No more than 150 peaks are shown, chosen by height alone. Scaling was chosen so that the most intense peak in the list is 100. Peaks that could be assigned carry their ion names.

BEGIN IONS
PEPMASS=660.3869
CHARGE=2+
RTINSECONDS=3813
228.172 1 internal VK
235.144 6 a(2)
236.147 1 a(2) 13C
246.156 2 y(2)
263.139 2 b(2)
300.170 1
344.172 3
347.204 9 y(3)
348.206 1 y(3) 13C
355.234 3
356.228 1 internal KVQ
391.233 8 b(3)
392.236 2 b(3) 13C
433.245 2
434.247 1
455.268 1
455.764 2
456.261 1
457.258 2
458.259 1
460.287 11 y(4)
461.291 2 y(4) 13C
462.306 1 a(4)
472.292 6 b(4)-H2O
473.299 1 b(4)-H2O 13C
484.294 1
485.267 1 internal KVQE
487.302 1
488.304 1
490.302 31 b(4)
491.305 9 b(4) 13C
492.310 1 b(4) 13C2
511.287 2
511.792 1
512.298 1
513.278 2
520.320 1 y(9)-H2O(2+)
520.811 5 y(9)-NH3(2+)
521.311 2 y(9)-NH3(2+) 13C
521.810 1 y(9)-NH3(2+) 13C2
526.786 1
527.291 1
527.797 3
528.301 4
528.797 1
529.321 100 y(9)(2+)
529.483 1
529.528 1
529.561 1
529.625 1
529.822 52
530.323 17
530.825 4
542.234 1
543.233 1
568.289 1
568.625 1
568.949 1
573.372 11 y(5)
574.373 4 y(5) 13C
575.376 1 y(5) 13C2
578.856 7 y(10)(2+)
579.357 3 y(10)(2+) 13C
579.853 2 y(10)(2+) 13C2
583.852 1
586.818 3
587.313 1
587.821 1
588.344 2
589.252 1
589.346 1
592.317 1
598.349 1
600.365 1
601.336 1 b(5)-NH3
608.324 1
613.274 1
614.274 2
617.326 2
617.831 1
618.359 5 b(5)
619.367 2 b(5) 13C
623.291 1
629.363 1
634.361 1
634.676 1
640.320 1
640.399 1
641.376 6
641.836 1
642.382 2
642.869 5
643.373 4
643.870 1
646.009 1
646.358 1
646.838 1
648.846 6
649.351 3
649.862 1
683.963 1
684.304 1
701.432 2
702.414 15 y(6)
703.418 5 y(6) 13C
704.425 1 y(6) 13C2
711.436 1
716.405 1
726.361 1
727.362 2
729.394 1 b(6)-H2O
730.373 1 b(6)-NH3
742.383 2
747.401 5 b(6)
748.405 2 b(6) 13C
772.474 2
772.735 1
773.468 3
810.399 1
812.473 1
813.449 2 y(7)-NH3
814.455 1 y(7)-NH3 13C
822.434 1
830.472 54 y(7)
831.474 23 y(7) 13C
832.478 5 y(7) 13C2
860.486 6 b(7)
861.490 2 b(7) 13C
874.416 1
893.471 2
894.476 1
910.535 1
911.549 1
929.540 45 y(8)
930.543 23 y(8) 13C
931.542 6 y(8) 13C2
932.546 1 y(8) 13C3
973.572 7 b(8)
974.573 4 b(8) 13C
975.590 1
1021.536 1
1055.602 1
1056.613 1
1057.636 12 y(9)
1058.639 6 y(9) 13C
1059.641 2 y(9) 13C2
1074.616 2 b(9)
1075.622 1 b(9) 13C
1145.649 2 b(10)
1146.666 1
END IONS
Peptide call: YVKVQEILTAR - 99%
Modifications: none; Matched intensity: 71%; Backbone bonds with an ion: 10 of 10; Order not shown by the fragments: none

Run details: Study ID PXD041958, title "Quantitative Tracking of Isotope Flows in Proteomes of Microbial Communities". Sample conditions: organism: acid mine drainage microbial community; material: biofilm; time: time point 0; setting: laboratory bioreactor, 40 °C, aerobic. Peptides were generated by digestion with trypsin. Spectra were recorded on LTQ Orbitrap Velos using CID fragmentation.